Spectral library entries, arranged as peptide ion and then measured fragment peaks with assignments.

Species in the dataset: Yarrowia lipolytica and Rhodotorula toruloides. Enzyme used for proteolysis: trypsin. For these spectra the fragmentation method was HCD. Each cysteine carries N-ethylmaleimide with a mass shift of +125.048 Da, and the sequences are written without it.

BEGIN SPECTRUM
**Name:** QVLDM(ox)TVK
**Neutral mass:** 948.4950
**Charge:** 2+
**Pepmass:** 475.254
        mz    Abund % assignment
   110.071          7
   120.080          6
   120.793          2
   129.102         14     y1-H2O
   130.086         11     y1-NH3
   136.075          6
   141.963          2
   147.112         25         y1
   155.118          8
   162.089          3
   175.119          8
   178.310          4
   178.325          5
   182.128         17
   183.112         54
   185.164          5
   200.139         30         a2
   210.123         13     b2-H2O
   228.134          7         b2
   229.118          7    int. LD
   232.139          6
   246.182          7         y2
   246.510          3
   261.110          4
   261.491          3
   284.092          4
   298.158          4
   323.207          5     b3-H2O
   329.694          4 y6-CH4SO++
   347.230          7         y3
   361.691         21       y6++
   393.213          5
   396.892         77
   414.903         81
   426.882          5
   430.266          9   y4-CH4SO
   434.250         49
   438.235         10     b4-H2O
   439.221          4     b4-NH3
   439.668          8
   440.234          4
   448.676          8
   455.157          4
   456.902         26
   457.188         10
   466.249        100 prec-H2O++
   468.904          5
   492.914          4
   494.264         19         y4
   545.292         19   y5-CH4SO
   585.272          5     b5-H2O
   609.291         62         y5
   652.354          4
   658.378         27   y6-CH4SO
   669.293          4
   686.325          5
   722.375         68         y6
   785.385          7     b7-H2O
   851.442          4
END SPECTRUM
Match confidence: confident, 99%

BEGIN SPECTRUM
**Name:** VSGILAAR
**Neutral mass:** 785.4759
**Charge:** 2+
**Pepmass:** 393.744
        mz    Abund % assignment
   111.091          2
   114.090          1
   136.074          2
   141.101          2
   143.117          7 int. GI-CO
   158.091          2     y1-NH3
   159.112         27         a2
   169.096          2     b2-H2O
   171.111          1    int. GI
   175.118         10         y1
   178.320          1
   187.106         17         b2
   226.117         14     b3-H2O
   229.128          4     y2-NH3
   230.149          2
   244.128          4         b3
   246.155          4         y2
   258.144          4   int. SGI
   284.196          2   int. GIL
   300.165          4     y3-NH3
   317.192         15         y3
   329.217          7         a4
   355.232          1  int. GILA
   357.211          2         b4
   371.228          2  int. SGIL
   413.249          3     y4-NH3
   430.276         48         y4
   442.265          1
   474.303          1
   543.359          7         y5
   583.356          2     y6-NH3
   600.381         78         y6
   669.403          6     y7-H2O
   687.413        100         y7
   697.398          6
END SPECTRUM
Match confidence: confident, 99%

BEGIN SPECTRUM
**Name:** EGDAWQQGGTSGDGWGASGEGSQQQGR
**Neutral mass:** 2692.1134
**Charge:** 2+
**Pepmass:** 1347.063
        mz    Abund % assignment
   123.285         10
   136.120         10
   159.091         16      imm W
   178.313         49
   187.088         10
   232.139         30         y2
   306.416         13
   315.143         15    int. WQ
   355.124         13     b4-H2O
   360.198         29         y3
   373.136         12         b4
   414.664         12
   488.254         24         y4
   541.204         29     b5-H2O
   559.211         13         b5
   669.256         14     b6-H2O
   687.283         12         b6
   755.503         14
   760.373         51         y7
   815.324         20         b7
   946.434         46         y9
  1033.466         73        y10
  1067.961         31      y22++
  1104.515         26        y11
  1161.001         20      y23++
  1161.520        100        y12
  1329.054         26
  1338.054         20 prec-H2O++
  1404.626         78        y14
  1576.657         29        y16
  1653.464         15
  1663.679         28        y17
  1878.806         32        y20
END SPECTRUM
Match confidence: confident, 99%